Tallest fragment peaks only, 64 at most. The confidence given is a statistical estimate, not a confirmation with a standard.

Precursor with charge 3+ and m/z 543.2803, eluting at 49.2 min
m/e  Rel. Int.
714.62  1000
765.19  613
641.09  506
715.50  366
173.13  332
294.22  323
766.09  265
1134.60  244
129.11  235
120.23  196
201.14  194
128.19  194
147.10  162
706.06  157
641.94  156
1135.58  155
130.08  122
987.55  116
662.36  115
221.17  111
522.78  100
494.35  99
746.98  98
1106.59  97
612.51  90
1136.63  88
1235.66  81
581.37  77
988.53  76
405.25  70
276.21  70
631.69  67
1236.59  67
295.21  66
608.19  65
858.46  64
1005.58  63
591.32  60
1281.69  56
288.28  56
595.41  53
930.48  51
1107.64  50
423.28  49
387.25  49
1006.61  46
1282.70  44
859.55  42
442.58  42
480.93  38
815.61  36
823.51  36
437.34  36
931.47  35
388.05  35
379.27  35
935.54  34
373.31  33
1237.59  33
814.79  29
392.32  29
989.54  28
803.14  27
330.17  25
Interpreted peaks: 120.23 = imm. F, 129.11 = y_1-H2O, 147.10 = y_1, 173.13 = a_2, 201.14 = b_2, 276.21 = y_2-H2O, 294.22 = y_2, 330.17 = b_3-H2O, 387.25 = b_4-H2O, 423.28 = y_3, 494.35 = y_4, 595.41 = y_5, 612.51 = y_10++, 641.09 = y_11++, 714.62 = y_12++, 765.19 = y_13++, 1106.59 = a_10, 1134.60 = b_10, 1135.58 = b_10 M+1
Peptide call: VTFGLNRNMTAEFK
Conf.: very strong, 99%
Molecular formula: C72H114N20O21S; Monoisotopic mass: 1626.8188 Da; Explained intensity: 56%; Organism: Homo sapiens; Measured neutral mass: 1626.819 Da

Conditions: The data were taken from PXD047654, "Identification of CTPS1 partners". This sample is of Homo sapiens origin. Proteolysis was carried out with trypsin. Tandem mass spectra were obtained on Orbitrap Fusion by means of HCD fragmentation. Fragment m/z values are accurate only to about 0.5.